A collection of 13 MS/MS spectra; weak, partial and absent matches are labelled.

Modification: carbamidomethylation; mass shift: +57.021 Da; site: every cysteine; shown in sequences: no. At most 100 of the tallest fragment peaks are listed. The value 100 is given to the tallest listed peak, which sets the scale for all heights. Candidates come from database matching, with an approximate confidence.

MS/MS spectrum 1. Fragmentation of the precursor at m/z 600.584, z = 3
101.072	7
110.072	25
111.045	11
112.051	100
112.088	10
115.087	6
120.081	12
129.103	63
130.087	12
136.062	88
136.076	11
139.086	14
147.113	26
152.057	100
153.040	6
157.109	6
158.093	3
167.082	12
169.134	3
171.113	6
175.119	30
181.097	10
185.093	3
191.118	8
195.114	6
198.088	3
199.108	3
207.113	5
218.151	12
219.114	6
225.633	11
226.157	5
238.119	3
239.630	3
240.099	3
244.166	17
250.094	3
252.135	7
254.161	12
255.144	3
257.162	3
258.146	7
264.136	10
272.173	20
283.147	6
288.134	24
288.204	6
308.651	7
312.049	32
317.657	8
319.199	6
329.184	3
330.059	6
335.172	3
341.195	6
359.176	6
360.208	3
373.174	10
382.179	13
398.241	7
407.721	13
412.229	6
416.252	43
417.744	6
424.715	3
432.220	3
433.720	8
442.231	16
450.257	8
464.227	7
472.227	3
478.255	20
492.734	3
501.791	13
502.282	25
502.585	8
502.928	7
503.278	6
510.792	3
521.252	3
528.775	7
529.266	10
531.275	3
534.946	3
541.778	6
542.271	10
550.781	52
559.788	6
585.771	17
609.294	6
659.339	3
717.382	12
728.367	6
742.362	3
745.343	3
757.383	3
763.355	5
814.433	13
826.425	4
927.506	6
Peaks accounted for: y1 (147.113), y2 (218.151), y3 (319.199), y4 (416.252), y5 (531.275), y7 (659.339), b2 (254.161), b3 (341.195), b4 (478.255), b4^2 (239.630), b5^2 (283.147), y1-18 (129.103), y1-17 (130.087), y4-18 (398.241), y8-98 (728.367), b6-98^2 (317.657), b7-98 (763.355), b7-98^2 (382.179), a4 (450.257), immonium H (110.072), immonium R-17 (112.088)
Best candidate: RPSHSS[Phospho]ELS[Phospho]GADPTAK - 85%; RPSHS[Phospho]SELS[Phospho]GADPTAK - 15%
The site of the modification is ambiguous.
Modified residues: phosphorylation on S6 and phosphorylation on S9
Calculated mass: 1798.7288 Da
Explained intensity: 24%
From protein: Ras guanyl-nucleotide exchange factor RasGEF (NCU01782, Q7RYJ8)
Precursor neutral mass: 1798.730 Da

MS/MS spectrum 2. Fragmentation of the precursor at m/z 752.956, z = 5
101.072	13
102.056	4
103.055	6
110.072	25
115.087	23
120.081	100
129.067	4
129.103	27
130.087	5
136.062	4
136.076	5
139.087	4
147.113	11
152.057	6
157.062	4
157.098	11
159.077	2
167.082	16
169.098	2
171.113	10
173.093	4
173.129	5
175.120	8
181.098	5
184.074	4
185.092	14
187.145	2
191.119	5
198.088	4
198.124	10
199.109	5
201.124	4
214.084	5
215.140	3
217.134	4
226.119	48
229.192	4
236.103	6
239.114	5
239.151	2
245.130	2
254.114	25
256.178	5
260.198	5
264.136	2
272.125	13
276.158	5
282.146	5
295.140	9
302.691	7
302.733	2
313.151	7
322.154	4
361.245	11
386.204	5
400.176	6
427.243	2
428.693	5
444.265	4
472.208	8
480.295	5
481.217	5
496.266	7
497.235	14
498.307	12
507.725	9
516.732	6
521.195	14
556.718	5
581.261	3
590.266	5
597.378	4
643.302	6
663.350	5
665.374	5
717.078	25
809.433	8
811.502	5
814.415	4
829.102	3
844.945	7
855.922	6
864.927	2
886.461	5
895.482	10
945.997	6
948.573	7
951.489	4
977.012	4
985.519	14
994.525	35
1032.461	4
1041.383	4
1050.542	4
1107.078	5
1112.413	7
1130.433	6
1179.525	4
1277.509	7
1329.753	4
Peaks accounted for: y1 (147.113), y2 (260.198), y3 (361.245), y4 (498.307), y5 (597.378), y7 (811.502), y8 (948.573), y11 (1329.753), y11^2 (665.374), y14^2 (809.433), y15^2 (844.945), y16^2 (895.482), y17^2 (945.997), y18^2 (994.525), y18^3 (663.350), y20^2 (1107.078), b2 (256.178), b4 (427.243), b11 (1130.433), b12 (1277.509), y1-18 (129.103), y1-17 (130.087), y4-18 (480.295), y16-18^2 (886.461), y18-18^2 (985.519), b2-17 (239.151), b2-17^2 (120.081), b5-98 (496.266), b6-98 (643.302), b6-98^2 (322.154), b10-18 (1041.383), b10-98^2 (481.217), b10-18^2 (521.195), b11-98 (1032.461), b11-18 (1112.413), b11-98^2 (516.732), b11-18^2 (556.718), b12-98 (1179.525), b12-98^2 (590.266), int PS-28 (157.098), int SA (159.077), int PS-18 (167.082), int PT-28 (171.113), int TA (173.093), int PT-18 (181.098), int PS (185.092), int TL-28 (187.145), int PQ-28 (198.124), int PT (199.109), int TL (215.140), int FP-28 (217.134), int PQ (226.119), int HT (239.114), int FP (245.130), int PSS-18 (254.114), int PSS (272.125), int SPQ-18 (295.140), int SPQ (313.151), int PSSPQ (497.235), immonium Q (101.072), immonium H (110.072)
Best candidate: VRGNS[Phospho]M[Oxidation]SSGSAFPSSPQPTTASNSPFHHTLVHTIK - 90%
Modified residues: phosphorylation on S5 and oxidation on M6
Calculated mass: 3759.7465 Da
Explained intensity: 74%
From protein: Striatin Pro11 (ham-3, Q7SCF4)
Precursor neutral mass: 3759.744 Da

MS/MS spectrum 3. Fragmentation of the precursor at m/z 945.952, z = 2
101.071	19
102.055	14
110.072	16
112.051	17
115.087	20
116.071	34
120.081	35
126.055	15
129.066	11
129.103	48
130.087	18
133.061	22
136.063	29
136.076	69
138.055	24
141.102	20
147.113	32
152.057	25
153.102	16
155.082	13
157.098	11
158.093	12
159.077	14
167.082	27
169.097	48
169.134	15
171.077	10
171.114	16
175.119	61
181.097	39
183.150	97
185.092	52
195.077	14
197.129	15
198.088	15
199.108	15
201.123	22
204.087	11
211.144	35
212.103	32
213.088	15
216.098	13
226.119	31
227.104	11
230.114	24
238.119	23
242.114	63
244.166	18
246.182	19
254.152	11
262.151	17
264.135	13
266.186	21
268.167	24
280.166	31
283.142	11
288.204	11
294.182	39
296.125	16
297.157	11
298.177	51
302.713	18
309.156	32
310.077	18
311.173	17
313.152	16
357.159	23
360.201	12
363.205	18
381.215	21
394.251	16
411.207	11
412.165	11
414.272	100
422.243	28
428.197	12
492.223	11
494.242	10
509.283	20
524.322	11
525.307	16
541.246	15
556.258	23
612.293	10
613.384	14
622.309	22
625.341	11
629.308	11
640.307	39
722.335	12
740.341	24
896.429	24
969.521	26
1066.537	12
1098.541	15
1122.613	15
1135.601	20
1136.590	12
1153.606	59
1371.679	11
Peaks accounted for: y1 (147.113), y2 (246.182), y4 (414.272), y9 (969.521), y11 (1153.606), y13 (1371.679), b2 (129.066), b3 (310.077), y1-18 (129.103), y1-17 (130.087), y5-17 (525.307), y11-18 (1135.601), b3-98 (212.103), b4-98 (309.156), b5-98 (422.243), a2 (101.071), int PAV (268.167), int PIS-18 (280.166), int AQP (297.157), int PIS (298.177), int PMQ (357.159), int PMQA (428.197), int PSPMQ (541.246), int PMQAQ (556.258)
Best candidate: AGT[Phospho]PISMPSPMQAQPAVK - 80%; AGTPIS[Phospho]MPSPMQAQPAVK - 10%
The site of the modification is ambiguous.
From protein: Uncharacterized protein (NCU05565, V5ILF0)
Precursor neutral mass: 1889.889 Da

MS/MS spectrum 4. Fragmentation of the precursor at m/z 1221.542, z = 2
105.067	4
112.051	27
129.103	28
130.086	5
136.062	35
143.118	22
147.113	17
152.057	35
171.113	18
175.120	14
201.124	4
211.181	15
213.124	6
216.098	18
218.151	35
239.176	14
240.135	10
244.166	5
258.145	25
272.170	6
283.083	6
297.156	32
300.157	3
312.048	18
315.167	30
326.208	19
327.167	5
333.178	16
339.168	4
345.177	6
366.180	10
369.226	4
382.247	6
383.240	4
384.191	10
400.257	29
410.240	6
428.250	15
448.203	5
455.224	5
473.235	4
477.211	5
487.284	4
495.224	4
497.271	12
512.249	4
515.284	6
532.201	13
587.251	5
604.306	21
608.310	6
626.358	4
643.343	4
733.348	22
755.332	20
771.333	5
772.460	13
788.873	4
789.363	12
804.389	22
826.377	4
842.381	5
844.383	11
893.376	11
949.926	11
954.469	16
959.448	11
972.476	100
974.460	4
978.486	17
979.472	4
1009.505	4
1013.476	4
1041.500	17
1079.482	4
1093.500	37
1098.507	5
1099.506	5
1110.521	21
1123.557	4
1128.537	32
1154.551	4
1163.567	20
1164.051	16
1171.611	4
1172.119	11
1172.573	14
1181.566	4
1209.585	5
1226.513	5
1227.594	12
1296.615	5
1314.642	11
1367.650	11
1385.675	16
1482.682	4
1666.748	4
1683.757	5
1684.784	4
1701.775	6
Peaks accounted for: y1 (147.113), y2 (218.151), y3 (333.178), y4 (448.203), y5 (604.306), y6 (733.348), y7 (804.389), y9 (972.476), y11 (1226.513), b2 (171.113), b3 (258.145), b4 (315.167), b5 (428.250), b6 (515.284), b7 (643.343), b10 (959.448), y1-18 (129.103), y1-17 (130.086), y2-17 (201.124), y9-18 (954.469), y10-98 (1041.500), y11-98 (1128.537), y12-98 (1227.594), y13-98 (1314.642), y14-98 (1385.675), y17-98 (1701.775), b3-18 (240.135), b4-18 (297.156), b5-18 (410.240), b6-18 (497.271), b12-18 (1099.506), a2 (143.118), a5 (400.257), int SQ (216.098), int SGLS (345.177)
Best candidate: GLSGLSQSNDASVSS[Phospho]PAAERDDAK - 98%
Modified residues: phosphorylation on S15
Calculated mass: 2441.0708 Da
Explained intensity: 51%
From protein: Translation initiation factor 4E (NCU03717, Q7S7Y2)
Precursor neutral mass: 2441.069 Da

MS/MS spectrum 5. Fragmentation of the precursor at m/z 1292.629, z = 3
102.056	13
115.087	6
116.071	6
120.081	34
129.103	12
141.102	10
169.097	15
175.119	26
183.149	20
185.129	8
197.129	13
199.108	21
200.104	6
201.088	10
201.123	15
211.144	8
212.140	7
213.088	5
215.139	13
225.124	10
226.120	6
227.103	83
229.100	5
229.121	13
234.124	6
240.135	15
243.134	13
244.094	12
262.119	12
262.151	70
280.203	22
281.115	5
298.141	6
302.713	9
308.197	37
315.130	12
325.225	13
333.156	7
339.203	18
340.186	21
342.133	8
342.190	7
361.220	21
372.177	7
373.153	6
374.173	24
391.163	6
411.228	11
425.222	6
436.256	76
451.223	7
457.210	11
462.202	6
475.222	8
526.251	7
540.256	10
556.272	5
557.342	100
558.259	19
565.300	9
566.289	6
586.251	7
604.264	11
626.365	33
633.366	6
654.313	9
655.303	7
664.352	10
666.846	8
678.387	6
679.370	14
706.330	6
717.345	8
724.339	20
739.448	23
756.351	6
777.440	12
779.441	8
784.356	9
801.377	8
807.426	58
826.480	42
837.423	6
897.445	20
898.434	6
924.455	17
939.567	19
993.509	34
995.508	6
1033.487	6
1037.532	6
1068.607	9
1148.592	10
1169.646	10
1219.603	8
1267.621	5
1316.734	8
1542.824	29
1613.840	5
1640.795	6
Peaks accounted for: y1 (175.119), y2 (262.151), y3 (361.220), y5 (557.342), y6 (724.339), y7 (837.423), y8 (924.455), y9 (1037.532), y11 (1267.621), y14 (1640.795), b2 (243.134), b3 (372.177), b6 (679.370), b7 (807.426), b10 (1148.592), y6-98 (626.365), y6-18 (706.330), y7-98 (739.448), y8-98 (826.480), y9-98 (939.567), y10-98 (1068.607), y11-98 (1169.646), y14-98 (1542.824), y15-98 (1613.840), b2-18 (225.124), b4-18 (451.223), a1 (102.056), a2 (215.139), int AP-28 (141.102), int AP (169.097), int PI-28 (183.149), int LA (185.129), int PV (197.129), int EP-28 (199.108), int AE (201.088), int LS (201.123), int PI (211.144), int DP (213.088), int QP (226.120), int EP (227.103), int PM (229.100), int NF-28 (234.124), int EN (244.094), int NF (262.119), int APE (298.141), int PPI (308.197), int AEN (315.130), int NFA (333.156), int PIQ (339.203), int LEP (340.186), int ENF-18 (373.153), int PEF (374.173), int ENF (391.163), int PPIQ (436.256), int AENF (462.202), int PEFT (475.222), int PMITD (558.259), int PEFTE (604.264), int PELAEN (654.313), int PPIQPM (664.352), int PEFTEL (717.345), immonium F (120.081)
Best candidate: ELEPPIQPMITDPELAENFAPEFTELSLS[Phospho]PVVSR - 99%
Modified residues: phosphorylation on S29
Calculated mass: 3874.8628 Da
Explained intensity: 77%
From protein: Serine/threonine-protein kinase psk1 (stk-11, V5IPI0)
Precursor neutral mass: 3874.865 Da

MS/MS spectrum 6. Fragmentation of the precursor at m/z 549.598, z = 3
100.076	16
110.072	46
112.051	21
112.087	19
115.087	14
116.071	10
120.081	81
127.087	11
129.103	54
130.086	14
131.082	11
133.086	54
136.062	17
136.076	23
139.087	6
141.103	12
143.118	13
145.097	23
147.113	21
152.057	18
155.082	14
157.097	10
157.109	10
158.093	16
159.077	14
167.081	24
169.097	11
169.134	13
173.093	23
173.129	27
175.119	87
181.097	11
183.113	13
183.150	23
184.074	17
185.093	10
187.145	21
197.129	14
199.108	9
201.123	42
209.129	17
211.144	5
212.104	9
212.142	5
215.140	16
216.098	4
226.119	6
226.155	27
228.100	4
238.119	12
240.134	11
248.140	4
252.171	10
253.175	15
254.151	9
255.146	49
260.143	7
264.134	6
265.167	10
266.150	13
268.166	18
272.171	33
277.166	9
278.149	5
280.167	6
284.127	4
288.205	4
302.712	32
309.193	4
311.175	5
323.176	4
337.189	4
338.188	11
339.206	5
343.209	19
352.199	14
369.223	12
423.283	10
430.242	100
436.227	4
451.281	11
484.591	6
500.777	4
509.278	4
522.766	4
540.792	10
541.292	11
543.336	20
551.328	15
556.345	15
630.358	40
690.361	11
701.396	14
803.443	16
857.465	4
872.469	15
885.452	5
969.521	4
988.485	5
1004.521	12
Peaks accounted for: y1 (175.119), y2 (272.171), y3 (343.209), y4 (430.242), y6 (630.358), y7 (701.396), b2 (173.093), y1-18 (157.109), y1-17 (158.093), y2-17 (255.146), y10-98 (1004.521), b2-18 (155.082), b3-18 (268.166), a2 (145.097), immonium R-17 (112.087), immonium F (120.081)
Best candidate: ATLTGTFS[Phospho]SASISAPR - 60%; ATLTGT[Phospho]FSSASISAPR - 20%; ATLTGTFSS[Phospho]ASISAPR - 15%
The site of the modification is ambiguous.
From protein: 18S rRNA aminocarboxypropyltransferase (TSR3, Q7S5I3)
Precursor neutral mass: 1645.772 Da

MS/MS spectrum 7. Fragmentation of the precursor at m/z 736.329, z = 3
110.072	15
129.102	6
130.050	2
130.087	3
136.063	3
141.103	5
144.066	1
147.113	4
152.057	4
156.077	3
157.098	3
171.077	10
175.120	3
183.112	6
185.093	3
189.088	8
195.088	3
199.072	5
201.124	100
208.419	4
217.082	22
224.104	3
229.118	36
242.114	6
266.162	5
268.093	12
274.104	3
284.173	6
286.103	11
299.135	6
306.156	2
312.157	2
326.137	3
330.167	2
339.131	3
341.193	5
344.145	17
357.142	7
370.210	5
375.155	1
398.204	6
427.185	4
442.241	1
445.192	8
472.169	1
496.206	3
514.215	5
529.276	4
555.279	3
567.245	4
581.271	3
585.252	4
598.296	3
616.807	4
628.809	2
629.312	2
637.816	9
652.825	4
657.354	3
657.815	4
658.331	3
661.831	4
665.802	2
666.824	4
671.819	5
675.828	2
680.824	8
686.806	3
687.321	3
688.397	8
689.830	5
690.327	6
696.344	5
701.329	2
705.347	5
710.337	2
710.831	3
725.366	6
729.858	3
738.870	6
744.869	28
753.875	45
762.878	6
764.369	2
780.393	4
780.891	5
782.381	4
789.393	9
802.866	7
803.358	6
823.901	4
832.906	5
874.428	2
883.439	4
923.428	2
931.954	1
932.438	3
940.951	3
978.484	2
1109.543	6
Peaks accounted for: y1 (147.113), y2 (284.173), y3 (341.193), y4 (442.241), y5 (529.276), y15^2 (710.831), y17^2 (802.866), y20^2 (932.438), b2 (229.118), b3 (344.145), b4 (445.192), y1-18 (129.102), y1-17 (130.087), y2-18 (266.162), y6-98 (598.296), y8-98 (782.381), y11-17^2 (567.245), y12-98 (1109.543), y12-98^2 (555.279), y15-98^2 (661.831), y16-98^2 (705.347), y17-98^2 (753.875), y18-98^2 (789.393), y19-98^2 (832.906), y20-98^2 (883.439), y20-18^2 (923.428), y21-98^2 (940.951), b3-18 (326.137), b4-18 (427.185), b5-18 (514.215), b6-18 (585.252), a2 (201.124), int GV (157.098), int TS-18 (171.077), int PS (185.093), int TS (189.088), int GH (195.088), int DT-18 (199.072), int DT (217.082), int PSG-18 (224.104), int PSG (242.114), int PSGG (299.135), int LDT-18 (312.157), int LDT (330.167), int PSGGV (398.204), immonium H (110.072)
Best candidate: DLDTSAPSGGVGGGRPSS[Phospho]STGHK - 65%; DLDTSAPSGGVGGGRPS[Phospho]SSTGHK - 25%; DLDTSAPSGGVGGGRPSSS[Phospho]TGHK - 5%
The site of the modification is ambiguous.
From protein: Glycine rich protein (het-c, Q7RW88)
Precursor neutral mass: 2205.965 Da

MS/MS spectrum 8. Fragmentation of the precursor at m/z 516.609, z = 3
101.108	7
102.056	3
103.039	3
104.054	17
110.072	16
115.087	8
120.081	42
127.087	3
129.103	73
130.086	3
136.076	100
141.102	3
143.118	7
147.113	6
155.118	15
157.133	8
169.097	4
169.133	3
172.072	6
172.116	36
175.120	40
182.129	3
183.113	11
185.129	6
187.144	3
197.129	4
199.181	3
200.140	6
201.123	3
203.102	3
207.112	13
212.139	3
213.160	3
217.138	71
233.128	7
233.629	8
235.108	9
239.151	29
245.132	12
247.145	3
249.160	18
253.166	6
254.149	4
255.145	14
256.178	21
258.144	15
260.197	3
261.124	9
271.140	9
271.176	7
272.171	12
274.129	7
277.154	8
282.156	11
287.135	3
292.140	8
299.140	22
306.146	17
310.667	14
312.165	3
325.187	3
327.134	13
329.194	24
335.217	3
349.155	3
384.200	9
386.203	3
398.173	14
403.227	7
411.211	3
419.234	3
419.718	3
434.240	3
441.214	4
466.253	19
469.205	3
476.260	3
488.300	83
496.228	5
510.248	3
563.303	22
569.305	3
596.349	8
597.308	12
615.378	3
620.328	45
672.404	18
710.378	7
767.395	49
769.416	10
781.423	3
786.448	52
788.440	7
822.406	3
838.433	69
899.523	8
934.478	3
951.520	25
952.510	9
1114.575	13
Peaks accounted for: y1 (175.120), y2 (272.171), y3 (329.194), y4 (466.253), y4^2 (233.629), y5 (563.303), y5^2 (282.156), y6 (620.328), y6^2 (310.667), y7 (767.395), y7^2 (384.200), y8 (838.433), y8^2 (419.718), y9 (951.520), y9^2 (476.260), y10 (1114.575), b2 (200.140), b3 (271.176), b4 (434.240), b5 (597.308), b6 (710.378), b7 (781.423), y2-17 (255.145), y3-17 (312.165), y8-17^2 (411.211), y9-17 (934.478), b2-18 (182.129), b2-17 (183.113), b3-18 (253.166), b3-17 (254.149), b3-18^2 (127.087), a1 (101.108), a5 (569.305), int IA-28 (157.133), int IA (185.129), int AY-28 (207.112), int AY (235.108), int YI-28 (249.160), int YI (277.154), int GPH (292.140), int YY-28 (299.140), int AAY (306.146), int YY (327.134), int AYY (398.173), int AAYY (469.205), immonium H (110.072), immonium F (120.081), immonium Y (136.076)
Best candidate: KAAYYIAFGPHGPR - 99%
Modified residues: none
Calculated mass: 1546.8045 Da
Explained intensity: 55%
From protein: Cytochrome c oxidase subunit 5, mitochondrial (cya-4, P06810)
Precursor neutral mass: 1546.805 Da

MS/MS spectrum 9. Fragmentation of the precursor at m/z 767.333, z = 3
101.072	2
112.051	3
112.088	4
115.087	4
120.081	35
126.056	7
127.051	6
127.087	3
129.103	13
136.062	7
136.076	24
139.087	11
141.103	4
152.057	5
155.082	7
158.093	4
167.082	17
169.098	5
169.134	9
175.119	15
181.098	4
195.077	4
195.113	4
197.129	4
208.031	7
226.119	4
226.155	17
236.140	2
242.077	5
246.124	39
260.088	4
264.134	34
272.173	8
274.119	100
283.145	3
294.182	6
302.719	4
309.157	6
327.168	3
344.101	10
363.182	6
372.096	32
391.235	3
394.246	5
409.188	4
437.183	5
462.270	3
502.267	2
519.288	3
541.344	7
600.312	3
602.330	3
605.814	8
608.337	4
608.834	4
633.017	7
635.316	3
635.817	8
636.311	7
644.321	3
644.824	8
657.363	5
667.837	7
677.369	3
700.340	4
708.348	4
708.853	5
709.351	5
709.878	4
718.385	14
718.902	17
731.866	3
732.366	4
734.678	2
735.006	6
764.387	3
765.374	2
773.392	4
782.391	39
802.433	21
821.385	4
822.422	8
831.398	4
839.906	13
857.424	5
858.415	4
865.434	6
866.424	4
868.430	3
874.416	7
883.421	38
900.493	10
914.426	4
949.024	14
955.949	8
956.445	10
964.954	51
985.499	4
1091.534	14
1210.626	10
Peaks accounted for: y1 (175.119), y4 (462.270), y5 (519.288), y8 (764.387), y9 (865.434), y11 (1091.534), y13^2 (667.837), y14^2 (731.866), y15^2 (782.391), y16^2 (839.906), y17^2 (883.421), y18^2 (964.954), b3 (372.096), y1-17 (158.093), y5-17 (502.267), y6-18 (602.330), y15-18^2 (773.392), y16-17^2 (831.398), y17-18^2 (874.416), y18-18^2 (955.949), y18-17^2 (956.445), b2-98 (127.051), b3-98 (274.119), b4-98 (437.183), a3 (344.101), parent-98^3 (734.678), immonium Q (101.072), immonium R-17 (112.088), immonium F (120.081), immonium Y (136.076), y14^2 isotope (732.366)
Best candidate: S[Phospho]GFYSDTQSRPETSGTGLSSR - 99%
Modified residues: phosphorylation on S1
Calculated mass: 2298.9754 Da
Explained intensity: 48%
From protein: Palmitoyltransferase erf2 (ptr-2, Q7SFL7)
Precursor neutral mass: 2298.977 Da

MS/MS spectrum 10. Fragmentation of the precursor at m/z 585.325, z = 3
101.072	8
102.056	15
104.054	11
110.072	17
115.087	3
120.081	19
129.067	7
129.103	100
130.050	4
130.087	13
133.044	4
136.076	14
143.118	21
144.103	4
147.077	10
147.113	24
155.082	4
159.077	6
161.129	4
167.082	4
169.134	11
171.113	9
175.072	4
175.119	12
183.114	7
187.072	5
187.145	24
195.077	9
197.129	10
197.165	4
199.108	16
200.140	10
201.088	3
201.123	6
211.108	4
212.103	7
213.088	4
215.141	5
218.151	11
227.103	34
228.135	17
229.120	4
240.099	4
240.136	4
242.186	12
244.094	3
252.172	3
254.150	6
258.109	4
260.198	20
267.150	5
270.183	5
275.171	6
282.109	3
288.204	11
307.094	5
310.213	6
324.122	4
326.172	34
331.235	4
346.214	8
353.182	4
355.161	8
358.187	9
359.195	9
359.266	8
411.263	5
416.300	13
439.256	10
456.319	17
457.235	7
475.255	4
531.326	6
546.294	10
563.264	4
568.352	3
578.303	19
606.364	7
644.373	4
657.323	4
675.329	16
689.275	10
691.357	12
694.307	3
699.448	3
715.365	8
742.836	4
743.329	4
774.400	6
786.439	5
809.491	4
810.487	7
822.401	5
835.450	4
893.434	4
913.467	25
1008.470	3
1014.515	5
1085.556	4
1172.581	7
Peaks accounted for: y1 (175.119), y5 (578.303), y6 (715.365), y6^2 (358.187), y8 (913.467), y8^2 (457.235), y9 (1014.515), y10 (1085.556), y11 (1172.581), b2 (242.186), y13-18^2 (691.357), b3-18^2 (169.134), immonium Q (101.072), immonium H (110.072), immonium F (120.081)
Best candidate: IKLNLSATPTHGAQFR - 99%
Modified residues: none
Calculated mass: 1752.9635 Da
Explained intensity: 18%
From protein: Coatomer subunit delta (NCU00493, Q7RWT5)
Precursor neutral mass: 1752.953 Da

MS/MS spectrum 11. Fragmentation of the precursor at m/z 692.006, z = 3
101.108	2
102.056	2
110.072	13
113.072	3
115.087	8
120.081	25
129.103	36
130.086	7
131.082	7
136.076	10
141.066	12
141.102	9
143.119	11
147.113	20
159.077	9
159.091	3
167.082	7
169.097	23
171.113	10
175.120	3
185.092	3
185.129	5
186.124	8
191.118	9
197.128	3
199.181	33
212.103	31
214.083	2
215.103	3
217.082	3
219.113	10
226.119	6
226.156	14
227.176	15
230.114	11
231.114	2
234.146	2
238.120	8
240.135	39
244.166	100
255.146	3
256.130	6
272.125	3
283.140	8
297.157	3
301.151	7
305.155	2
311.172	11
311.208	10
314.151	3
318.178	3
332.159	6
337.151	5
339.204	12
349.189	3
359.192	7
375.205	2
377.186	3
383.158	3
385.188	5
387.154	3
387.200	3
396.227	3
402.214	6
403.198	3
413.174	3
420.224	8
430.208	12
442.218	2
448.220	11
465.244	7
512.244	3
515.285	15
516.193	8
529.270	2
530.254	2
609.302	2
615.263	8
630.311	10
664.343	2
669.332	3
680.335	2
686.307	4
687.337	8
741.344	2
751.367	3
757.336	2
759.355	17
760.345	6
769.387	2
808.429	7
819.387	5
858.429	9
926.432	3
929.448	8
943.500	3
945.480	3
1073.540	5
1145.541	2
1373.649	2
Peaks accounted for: y1 (147.113), y2 (244.166), y3 (359.192), y5 (515.285), y6 (630.311), y7 (759.355), y8 (858.429), y9 (929.448), b2 (159.077), b3 (230.114), b4 (377.186), b5 (448.220), b8 (687.337), y1-18 (129.103), y1-17 (130.086), y2-18 (226.156), y7-18 (741.344), b2-18 (141.066), b3-18 (212.103), b5-18 (430.208), b8-18 (669.332), a2 (131.082), a4 (349.189), a5 (420.224), int APA (240.135), int DGV (272.125), int VGSG (301.151), int APAA (311.172), int PAAV (339.204), int DGVD (387.154), int PAAVG (396.227), immonium K (101.108), immonium E (102.056), immonium F (120.081)
Best candidate: GTAFAPAAVGSGSAAVEDGVDPK - 99%
Modified residues: none
Calculated mass: 2073.0015 Da
Explained intensity: 56%
From protein: Probable electron transfer flavoprotein subunit alpha (NCU08004, Q7RVY2)
Precursor neutral mass: 2072.996 Da

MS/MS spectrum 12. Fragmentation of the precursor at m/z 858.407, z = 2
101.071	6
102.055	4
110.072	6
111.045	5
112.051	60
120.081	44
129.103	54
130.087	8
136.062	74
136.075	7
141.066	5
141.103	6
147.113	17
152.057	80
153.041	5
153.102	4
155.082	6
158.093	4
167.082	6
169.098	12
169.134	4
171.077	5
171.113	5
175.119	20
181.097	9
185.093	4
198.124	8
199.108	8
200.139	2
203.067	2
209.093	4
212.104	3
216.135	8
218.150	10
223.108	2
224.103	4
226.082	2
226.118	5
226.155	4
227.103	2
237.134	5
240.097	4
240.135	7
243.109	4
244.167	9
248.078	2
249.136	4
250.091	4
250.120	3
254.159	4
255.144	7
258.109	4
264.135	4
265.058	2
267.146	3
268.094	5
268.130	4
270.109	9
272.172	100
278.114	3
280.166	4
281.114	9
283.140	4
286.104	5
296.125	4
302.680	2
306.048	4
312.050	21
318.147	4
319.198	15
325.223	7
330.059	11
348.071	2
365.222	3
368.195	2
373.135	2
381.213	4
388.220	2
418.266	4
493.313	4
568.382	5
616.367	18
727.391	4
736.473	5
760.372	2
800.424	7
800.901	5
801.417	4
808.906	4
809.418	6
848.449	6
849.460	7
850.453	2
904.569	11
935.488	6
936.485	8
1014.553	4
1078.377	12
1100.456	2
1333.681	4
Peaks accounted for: y1 (147.113), y2 (218.150), y3 (319.198), y4 (418.266), y6 (616.367), y10 (1014.553), y13 (1333.681), b2 (216.135), y1-18 (129.103), y1-17 (130.087), y2-18 (200.139), b2-18 (198.124), b2-17 (199.108), b8-98 (760.372), parent-98^2 (809.418), immonium Q (101.071)
Best candidate: KSS[Phospho]TMSGVNQPTVTAK - 60%; KSSTMS[Phospho]GVNQPTVTAK - 10%; KSST[Phospho]MSGVNQPTVTAK - 10%
The site of the modification is ambiguous.
From protein: Uncharacterized protein (NCU09370, V5IQW5)
Precursor neutral mass: 1714.799 Da

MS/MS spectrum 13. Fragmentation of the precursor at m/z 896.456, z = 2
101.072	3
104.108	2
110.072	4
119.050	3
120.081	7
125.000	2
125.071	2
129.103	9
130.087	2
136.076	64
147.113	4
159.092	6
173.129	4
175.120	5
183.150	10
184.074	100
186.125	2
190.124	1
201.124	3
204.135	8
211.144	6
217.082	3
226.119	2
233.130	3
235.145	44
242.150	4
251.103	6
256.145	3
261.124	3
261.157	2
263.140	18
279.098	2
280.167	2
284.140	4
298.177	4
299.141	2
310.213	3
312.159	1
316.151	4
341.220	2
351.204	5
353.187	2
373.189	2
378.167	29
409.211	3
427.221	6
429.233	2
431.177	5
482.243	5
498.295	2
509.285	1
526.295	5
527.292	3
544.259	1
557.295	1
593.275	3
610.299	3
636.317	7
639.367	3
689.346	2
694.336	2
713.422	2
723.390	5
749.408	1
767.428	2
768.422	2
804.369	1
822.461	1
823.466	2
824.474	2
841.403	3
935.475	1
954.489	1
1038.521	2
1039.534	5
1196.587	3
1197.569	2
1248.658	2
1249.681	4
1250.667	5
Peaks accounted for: y1 (147.113), y2 (261.157), y5 (636.317), y6 (749.408), y8 (935.475), b2 (201.124), b3 (298.177), y1-18 (129.103), y1-17 (130.087), b3-18 (280.167), b8-18 (954.489), a2 (173.129), immonium F (120.081), immonium W (159.092)
Best candidate: SLPWM[Oxidation]IIDALPMFNK - 90%
Modified residues: oxidation on M5
Calculated mass: 1790.9099 Da
Explained intensity: 11%
From protein: C-4 methylsterol oxidase (NCU06402, V5INY4)
Precursor neutral mass: 1790.897 Da

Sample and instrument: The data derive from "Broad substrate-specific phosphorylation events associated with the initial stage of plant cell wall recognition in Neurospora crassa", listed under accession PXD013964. Organism(s): Neurospora crassa. Proteolytic enzyme: trypsin. MS/MS acquired on Q Exactive.